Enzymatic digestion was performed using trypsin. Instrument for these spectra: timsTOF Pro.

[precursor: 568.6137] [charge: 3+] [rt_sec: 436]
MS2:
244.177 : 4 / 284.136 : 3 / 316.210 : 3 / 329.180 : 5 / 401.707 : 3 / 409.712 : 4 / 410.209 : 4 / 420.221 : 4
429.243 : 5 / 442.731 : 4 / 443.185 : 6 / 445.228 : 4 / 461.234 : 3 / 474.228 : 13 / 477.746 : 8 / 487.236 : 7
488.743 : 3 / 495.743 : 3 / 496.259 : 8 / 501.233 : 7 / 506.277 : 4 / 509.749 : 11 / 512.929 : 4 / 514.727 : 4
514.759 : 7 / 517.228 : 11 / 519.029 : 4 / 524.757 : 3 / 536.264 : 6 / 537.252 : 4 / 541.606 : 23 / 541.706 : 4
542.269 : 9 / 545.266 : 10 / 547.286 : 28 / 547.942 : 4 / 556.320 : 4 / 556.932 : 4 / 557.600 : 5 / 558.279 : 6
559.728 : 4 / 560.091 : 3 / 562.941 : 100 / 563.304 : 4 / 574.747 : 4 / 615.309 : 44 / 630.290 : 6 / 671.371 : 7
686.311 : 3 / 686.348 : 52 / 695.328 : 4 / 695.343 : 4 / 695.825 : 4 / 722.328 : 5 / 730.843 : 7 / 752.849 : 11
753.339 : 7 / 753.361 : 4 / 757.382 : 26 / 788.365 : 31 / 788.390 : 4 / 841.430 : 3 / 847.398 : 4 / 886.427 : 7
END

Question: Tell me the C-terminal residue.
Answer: K (lysine).

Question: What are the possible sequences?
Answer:
  KAEKVDM[Oxidation]EAAGENAPK (very strong, 99%)

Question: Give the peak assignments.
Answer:
y4+	429.243
y5+	558.279
y6+	615.309
y7+	686.348
y8+	757.382
y9+	886.427
y10++	517.228
y11++	574.747
y14++	752.849
y15++	788.365
b3+	329.180
b6+	671.371
b7++	409.712
b8++	474.228
b9++	509.749
b10++	545.266
b13++	695.328
b14++	730.843
b9-NH3++	501.233
b10-H2O++	536.264
b13-H2O++	686.311
b14-NH3++	722.328
precursor-NH3+++	562.941
b13++ M+1	695.825

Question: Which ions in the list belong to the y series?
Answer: y4, y5, y6, y7, y8, y9, y10, y11, y14 and y15.

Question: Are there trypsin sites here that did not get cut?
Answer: 2 left uncut: after K1 and K4.

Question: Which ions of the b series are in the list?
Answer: b3, b6, b7, b8, b9, b10, b13 and b14.

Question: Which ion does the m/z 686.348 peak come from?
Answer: The ion at m/z 686.348 is y7+, corresponding to the last 7 residues (AGENAPK), charge 1+.